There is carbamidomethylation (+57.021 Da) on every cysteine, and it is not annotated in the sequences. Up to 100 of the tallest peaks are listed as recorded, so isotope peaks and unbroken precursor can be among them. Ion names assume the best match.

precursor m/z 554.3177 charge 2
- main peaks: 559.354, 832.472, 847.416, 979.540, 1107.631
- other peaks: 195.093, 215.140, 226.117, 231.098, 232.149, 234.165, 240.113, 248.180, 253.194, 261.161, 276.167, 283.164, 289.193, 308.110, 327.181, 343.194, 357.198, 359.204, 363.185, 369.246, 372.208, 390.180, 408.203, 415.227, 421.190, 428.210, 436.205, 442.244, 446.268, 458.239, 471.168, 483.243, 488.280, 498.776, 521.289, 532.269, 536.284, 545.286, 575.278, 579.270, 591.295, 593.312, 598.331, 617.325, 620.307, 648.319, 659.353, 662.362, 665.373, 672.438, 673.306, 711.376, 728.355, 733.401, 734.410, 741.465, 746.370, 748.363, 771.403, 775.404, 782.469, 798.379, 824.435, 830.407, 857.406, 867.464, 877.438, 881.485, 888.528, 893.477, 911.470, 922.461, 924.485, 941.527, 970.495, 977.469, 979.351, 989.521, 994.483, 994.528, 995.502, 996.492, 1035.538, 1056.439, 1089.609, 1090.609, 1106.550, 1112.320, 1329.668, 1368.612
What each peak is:
446.268	y(4)
559.354	y(5) +L
672.438	y(6) +L
979.540	y(8) +FC
276.167	b(2) +KF
436.205	b(3) +C
662.362	b(5) +LL
733.401	b(6) +A
832.472	b(7) +V
532.269	b(4)-NH3
408.203	a(3)
1107.631	parent
421.190	internal-FCL
458.239	internal-CLLA
Possible identities: {"KFCLLAVTR": 0.99}
Mods: only the fixed ones | Chemical formula: C50H86N14O12S | Calculated mass: 1106.6270 Da | Precursor error: -5.6 ppm | Intensity explained: 64% | Cleavages seen: 7 of 8 | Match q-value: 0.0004 | Observed mass: 1106.621 Da | Residues whose order the peaks leave open: T8-R9

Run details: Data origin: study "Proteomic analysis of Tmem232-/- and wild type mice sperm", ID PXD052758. The sample was taken from Mus musculus. Conditions of this sample: material: sperm from caudal epididymis; time: 8 weeks old; multiplexed genotypes: Tmem232 knockout and wild type. Enzyme: trypsin. The instrument was timsTOF Pro. Fragment peaks have been charge-reduced to 1+ wherever their charge could be determined.